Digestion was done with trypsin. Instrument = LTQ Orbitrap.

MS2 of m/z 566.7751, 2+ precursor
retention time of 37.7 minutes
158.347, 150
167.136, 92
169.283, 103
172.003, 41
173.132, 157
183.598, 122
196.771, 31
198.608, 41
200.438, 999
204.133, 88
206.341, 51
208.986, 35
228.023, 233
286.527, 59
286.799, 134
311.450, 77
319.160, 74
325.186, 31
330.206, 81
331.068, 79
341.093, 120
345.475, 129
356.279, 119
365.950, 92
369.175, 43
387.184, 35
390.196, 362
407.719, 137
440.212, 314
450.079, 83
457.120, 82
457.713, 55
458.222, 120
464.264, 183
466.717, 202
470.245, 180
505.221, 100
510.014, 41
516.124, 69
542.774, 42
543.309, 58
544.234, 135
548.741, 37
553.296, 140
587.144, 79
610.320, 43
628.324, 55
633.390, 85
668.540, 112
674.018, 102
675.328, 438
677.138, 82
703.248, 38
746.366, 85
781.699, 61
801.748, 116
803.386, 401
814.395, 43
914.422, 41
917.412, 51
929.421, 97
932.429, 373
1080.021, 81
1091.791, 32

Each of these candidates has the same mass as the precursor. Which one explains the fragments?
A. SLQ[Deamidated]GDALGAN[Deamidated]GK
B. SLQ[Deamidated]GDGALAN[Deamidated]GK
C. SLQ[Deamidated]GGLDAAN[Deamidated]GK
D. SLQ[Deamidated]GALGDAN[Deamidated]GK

Best fit: D
Ion types: b and y; matched: 10 for A, 10 for B, 10 for C and 14 for D.

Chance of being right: 0.99
Ions assigned:
204.133  y2
319.160  y3
369.175  b4-18
387.184  b4
390.196  y4
440.212  b5-18
457.713  y10-18^2+
458.222  b5
466.717  y10^2+
505.221  y5
544.234  y6-18
553.296  b6-18
610.320  b7-18
628.324  b7
675.328  y7
746.366  y8
803.386  y9
814.395  b9
914.422  y10-18
929.421  b10
932.429  y10